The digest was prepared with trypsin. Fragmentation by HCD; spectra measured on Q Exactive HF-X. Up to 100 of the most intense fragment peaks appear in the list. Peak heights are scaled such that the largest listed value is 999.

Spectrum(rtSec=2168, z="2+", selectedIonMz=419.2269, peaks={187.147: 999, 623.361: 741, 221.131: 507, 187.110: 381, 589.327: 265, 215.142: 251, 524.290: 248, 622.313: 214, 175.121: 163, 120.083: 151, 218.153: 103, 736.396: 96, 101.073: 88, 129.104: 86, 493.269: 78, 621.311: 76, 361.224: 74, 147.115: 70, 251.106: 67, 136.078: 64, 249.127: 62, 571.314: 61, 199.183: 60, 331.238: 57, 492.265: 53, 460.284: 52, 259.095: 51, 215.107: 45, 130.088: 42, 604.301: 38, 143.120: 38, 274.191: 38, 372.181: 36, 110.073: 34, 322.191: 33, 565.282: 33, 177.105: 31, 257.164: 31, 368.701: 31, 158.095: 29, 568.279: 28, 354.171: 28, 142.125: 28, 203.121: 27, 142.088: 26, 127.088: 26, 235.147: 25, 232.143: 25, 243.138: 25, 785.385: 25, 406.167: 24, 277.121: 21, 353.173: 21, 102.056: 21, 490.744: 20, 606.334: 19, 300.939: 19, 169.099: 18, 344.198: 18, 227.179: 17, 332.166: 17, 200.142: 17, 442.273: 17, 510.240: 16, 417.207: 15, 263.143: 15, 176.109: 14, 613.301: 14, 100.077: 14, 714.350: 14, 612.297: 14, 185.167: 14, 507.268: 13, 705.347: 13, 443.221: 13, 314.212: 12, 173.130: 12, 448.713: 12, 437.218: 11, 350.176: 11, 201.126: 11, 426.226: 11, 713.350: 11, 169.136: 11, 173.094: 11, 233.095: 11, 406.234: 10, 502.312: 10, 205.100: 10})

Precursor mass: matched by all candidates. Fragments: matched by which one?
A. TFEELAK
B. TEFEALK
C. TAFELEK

Choose A, TFEELAK. How many b and y ions match? 8 for A, 5 for B and 4 for C.

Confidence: 0.99
Assignments: 102.056 [Imm-E], 120.083 [Imm-F], 129.104 [y1-H2O], 130.088 [y1-NH3], 147.115 [y1], 200.142 [y2-H2O], 201.126 [y2-NH3], 218.153 [y2], 221.131 [a2], 249.127 [b2], 314.212 [y3-NH3], 331.238 [y3], 350.176 [a3], 354.171 [internal-EEL-H2O], 368.701 [y6 2+], 372.181 [internal-EEL], 406.167 [internal-FEE], 442.273 [y4-H2O], 443.221 [internal-EELA], 460.284 [y4], 571.314 [y5-H2O], 589.327 [y5], 736.396 [y6]